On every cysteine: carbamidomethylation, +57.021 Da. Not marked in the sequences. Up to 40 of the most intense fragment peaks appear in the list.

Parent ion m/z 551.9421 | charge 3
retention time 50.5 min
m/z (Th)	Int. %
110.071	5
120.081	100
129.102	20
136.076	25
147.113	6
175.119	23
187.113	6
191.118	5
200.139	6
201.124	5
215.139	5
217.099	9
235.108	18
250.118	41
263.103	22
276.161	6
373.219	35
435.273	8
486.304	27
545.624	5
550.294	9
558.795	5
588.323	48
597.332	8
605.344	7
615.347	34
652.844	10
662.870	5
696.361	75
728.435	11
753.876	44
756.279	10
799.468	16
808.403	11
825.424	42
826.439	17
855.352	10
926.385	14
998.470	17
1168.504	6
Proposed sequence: FDSEPSAVALELPTR with a sodium ion in place of a proton (+21.982 Da); the site is not settled
Chance of being right: 90%
Protein: Protein SON (SON, P18583)
Residues: 158-172
Protein's organism: Homo sapiens
Neutral mass: 1652.804 Da
Matched peaks: 120.08 F immonium, 175.12 y1, 187.11 y3^2, 235.11 a2, 263.10 b2, 373.22 y3, 486.30 y4, 597.33 y5-18, 615.35 y5, 652.84 y12^2, 696.36 y13^2, 728.44 y6, 753.88 y14^2, 756.28 b7, 799.47 y7, 855.35 b8, 926.39 b9, 1168.50 b11

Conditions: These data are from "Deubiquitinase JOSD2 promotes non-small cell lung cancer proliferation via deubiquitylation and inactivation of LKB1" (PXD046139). Organism(s): Homo sapiens. Digestion of the proteins employed trypsin. Setup: Q Exactive Plus, HCD.